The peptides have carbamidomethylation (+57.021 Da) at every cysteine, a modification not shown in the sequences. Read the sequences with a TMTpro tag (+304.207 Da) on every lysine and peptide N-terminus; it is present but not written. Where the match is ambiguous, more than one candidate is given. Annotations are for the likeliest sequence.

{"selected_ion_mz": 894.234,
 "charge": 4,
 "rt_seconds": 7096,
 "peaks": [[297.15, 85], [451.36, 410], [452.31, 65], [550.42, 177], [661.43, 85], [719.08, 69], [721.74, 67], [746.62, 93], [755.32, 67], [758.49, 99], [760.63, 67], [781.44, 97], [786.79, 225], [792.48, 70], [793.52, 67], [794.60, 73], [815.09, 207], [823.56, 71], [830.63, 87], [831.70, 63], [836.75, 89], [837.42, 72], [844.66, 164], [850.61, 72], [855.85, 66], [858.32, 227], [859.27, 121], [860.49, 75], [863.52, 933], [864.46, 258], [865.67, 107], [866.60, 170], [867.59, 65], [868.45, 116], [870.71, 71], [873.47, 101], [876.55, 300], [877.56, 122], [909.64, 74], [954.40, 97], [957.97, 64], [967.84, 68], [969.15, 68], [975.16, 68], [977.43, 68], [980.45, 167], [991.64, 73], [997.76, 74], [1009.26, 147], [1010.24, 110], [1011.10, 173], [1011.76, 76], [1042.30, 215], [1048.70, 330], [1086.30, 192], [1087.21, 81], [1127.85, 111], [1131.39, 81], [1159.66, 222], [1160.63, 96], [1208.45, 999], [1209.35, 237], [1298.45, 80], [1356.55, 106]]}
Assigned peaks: y19^2 at 1208.45, b5 at 863.52, y1 at 451.36, b5 isotope at 864.46, b8 or y18^2 at 1159.66, y2 at 550.42, y6 at 980.45, b18^2 at 1127.85, y22^2 at 1356.55, y14^2 at 954.40, b3 at 661.43, y17^2 at 1131.39, y5 at 909.64, y4 at 794.60, b4 at 792.48, y1 isotope at 452.31
Sequence: INEMAPAQPGPQEVFLQVLNLADDEVK (0.90)
Modified residues: only the fixed ones
Chemical formula: C147[13C]14H259N35[15N]4O49S
Calculated monoisotopic mass: 3572.9046 Da
Share of listed intensity explained: 42%
Bond coverage: 12 of 26
Species: Homo sapiens
Observed mass: 3572.907 Da
Residues whose order the peaks leave open: I1-E3, P6-Q8, P9-G10, P11-E13, V14-V18, L19-L21, D24-E25

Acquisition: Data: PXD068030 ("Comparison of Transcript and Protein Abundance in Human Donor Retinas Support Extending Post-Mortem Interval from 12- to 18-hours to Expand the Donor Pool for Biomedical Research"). Source species: Homo sapiens. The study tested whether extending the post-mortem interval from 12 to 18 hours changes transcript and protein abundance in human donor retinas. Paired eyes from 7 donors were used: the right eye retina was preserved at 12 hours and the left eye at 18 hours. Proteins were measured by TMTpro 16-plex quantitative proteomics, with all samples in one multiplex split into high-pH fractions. Conditions of this sample: material: retina (macular punch inferior to fovea); mixed in multiplex: post-mortem interval 12 h and 18 h, 7 donors; fraction: high pH fraction 29% acetonitrile. The digestion used trypsin. Data were collected with CID fragmentation on Orbitrap Eclipse. Fragments were measured at unit resolution, so match them within 0.5 m/z.